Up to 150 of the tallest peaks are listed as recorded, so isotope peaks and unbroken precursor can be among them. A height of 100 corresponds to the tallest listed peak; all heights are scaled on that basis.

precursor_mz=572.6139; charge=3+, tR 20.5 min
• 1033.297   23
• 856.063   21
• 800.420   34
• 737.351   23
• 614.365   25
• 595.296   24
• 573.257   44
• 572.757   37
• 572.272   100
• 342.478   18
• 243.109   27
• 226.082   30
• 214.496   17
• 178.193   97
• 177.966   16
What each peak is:
614.37,y6
800.42,y8
595.30,y13(2+)
243.11,b2
226.08,b2-NH3
Best candidate: NQGGGLSSSGAGEGQGPKK (tentative, 60%)

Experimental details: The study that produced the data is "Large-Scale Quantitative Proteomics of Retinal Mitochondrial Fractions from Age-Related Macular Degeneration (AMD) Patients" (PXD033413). Biological source: Homo sapiens. Sample conditions: material: retinal pigment epithelium, organelle-enriched fraction; clinical group: early AMD (Minnesota Grading System stage 2). Digestion enzyme: trypsin. Acquisition instrument: Orbitrap Fusion Lumos.